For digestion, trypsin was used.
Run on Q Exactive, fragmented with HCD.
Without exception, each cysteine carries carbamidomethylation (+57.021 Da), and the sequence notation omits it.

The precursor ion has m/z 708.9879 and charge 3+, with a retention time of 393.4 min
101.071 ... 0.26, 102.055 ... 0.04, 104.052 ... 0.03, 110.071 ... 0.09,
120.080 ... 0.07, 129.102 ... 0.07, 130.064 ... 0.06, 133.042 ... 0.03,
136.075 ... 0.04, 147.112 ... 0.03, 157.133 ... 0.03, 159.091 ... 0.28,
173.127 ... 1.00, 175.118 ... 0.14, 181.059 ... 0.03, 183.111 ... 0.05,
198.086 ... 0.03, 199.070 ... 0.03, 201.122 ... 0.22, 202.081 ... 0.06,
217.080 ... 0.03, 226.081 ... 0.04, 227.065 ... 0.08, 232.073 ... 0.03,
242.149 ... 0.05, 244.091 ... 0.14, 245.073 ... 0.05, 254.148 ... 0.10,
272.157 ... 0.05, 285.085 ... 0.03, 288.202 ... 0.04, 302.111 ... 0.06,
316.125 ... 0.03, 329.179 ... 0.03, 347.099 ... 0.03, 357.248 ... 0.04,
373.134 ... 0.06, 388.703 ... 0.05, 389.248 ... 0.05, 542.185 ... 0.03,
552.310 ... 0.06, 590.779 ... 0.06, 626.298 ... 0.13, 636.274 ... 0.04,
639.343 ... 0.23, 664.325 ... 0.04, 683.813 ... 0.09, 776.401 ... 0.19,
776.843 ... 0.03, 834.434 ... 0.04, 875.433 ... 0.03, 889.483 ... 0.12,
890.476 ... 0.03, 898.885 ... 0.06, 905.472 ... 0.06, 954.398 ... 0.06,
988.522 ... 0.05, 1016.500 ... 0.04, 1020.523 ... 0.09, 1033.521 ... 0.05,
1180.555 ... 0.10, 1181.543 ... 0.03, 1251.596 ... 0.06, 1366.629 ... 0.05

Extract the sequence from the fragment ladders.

The precursor, m/z 708.9879 with charge state 3+, has neutral mass 2123.942 Da.

Reading the y ions from the C-terminus, with water plus a proton (19.018) as the start:
y1 175.118: +156.100 = R
y2 288.202: +113.084 = L/I
y3 389.248: +101.046 = T
y4 552.310: +163.062 = Y
y5 639.343: +87.033 = S
y6 776.401: +137.058 = H
y7 889.483: +113.082 = L/I
y8 1020.523: +131.040 = M
y9 1180.555: +160.032 = C(+57.02)
y10 1251.596: +71.041 = A
Whole peptide (MH+) minus the last y ion: 873.35 = a gap, left open

Start at 1.007 (a proton) and follow the b series from the N-terminus:
b2 201.122: +200.115 = a gap, perhaps L/I + S, or T + V
b3 329.179: +128.057 = Q

The complement of y 1251.596 lies 545.18 from b 329.179: a gap, left open

Partial sequence: (200.115 Da)Q(545.18 Da)ACMLHSYTLR. Any L could be I.

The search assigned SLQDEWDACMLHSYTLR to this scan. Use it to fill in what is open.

The gap of 200.115 is SL, calculated 200.116.
The gap of 545.18 is DEWD, calculated 545.176.
The peptide's calculated mass is 2123.940 Da.

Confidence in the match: high
Fragment ions: 101.071 [imm(Q)]; 102.055 [imm(E)]; 104.052 [imm(M)]; 110.071 [imm(H)]; 133.042 [imm(C(cam))]; 136.075 [imm(Y)]; 159.091 [imm(W)]; 173.127 [a2]; 175.118 [y1]; 183.111 [b2-H2O]; 201.122 [b2]; 217.080 [int. DE-CO]; 227.065 [int. DE-H2O]; 232.073 [int. AC]; 242.149 [int. LQ]; 244.091 [int. QD]; 245.073 [int. DE]; 288.202 [y2]; 302.111 [int. WD]; 316.125 [int. EW]; 329.179 [b3]; 347.099 [int. DAC]; 373.134 [int. QDE]; 388.703 [y6^2]; 389.248 [y3]; 552.310 [y4]; 590.779 [y9^2]; 626.298 [y10^2]; 639.343 [y5]; 683.813 [y11^2]; 776.401 [y6]; 776.843 [y12^2]; 889.483 [y7]; 898.885 [y14^2]; 954.398 [y15-NH3^2]; 1020.523 [y8]; 1180.555 [y9]; 1251.596 [y10]
Probably co-isolated: ISAIQAAVGDLMTK/2 at m/z 709.39, with 147.112 [y1]; 272.157 [b3]; 664.325 [y6]; 834.434 [y8]; 905.472 [y9]